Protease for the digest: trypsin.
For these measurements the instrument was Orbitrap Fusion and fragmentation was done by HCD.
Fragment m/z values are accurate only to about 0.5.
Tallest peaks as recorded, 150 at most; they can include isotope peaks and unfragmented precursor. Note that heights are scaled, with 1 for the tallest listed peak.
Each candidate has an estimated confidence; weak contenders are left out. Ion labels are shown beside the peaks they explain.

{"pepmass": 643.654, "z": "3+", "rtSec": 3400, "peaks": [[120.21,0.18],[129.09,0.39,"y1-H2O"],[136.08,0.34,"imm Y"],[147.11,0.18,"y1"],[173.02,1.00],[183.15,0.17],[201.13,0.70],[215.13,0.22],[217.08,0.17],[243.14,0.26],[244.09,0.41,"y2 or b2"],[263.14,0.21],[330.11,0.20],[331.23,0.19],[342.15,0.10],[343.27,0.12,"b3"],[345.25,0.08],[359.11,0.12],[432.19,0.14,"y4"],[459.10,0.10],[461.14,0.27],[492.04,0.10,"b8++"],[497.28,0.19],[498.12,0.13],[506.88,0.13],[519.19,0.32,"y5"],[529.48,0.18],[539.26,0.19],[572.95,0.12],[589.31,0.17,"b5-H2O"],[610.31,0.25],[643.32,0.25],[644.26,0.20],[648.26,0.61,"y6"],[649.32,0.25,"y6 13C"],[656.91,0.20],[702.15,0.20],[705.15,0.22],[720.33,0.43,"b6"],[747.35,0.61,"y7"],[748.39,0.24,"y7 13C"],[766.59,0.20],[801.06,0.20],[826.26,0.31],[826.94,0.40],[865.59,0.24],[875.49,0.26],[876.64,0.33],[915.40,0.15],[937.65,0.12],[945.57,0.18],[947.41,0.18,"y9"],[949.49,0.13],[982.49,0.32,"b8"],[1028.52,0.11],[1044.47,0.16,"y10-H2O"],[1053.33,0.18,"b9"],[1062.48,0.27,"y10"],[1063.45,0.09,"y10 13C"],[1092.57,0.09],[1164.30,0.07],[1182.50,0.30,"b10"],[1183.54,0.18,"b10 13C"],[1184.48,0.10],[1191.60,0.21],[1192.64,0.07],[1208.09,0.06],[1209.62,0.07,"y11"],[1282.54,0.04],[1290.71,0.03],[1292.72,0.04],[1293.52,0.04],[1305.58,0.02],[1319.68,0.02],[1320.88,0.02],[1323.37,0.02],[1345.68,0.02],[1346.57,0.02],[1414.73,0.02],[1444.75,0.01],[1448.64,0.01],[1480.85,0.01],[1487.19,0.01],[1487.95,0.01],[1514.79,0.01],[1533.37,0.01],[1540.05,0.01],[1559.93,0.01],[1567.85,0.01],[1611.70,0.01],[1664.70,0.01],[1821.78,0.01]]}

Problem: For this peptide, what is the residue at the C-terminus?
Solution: Lysine [K].

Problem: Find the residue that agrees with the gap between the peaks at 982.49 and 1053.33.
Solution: Here the gap is 70.84, a match for alanine (A) with its residue mass of 71.04.

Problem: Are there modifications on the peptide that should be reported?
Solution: None.

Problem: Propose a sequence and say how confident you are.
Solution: KDVYTIFDAEVESTSPK (99%)

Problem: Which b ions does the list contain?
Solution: b3, b6, b8, b9 and b10.

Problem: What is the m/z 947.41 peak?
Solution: That peak, m/z 947.41, is y9: the last 9 residues (AEVESTSPK), charge 1+.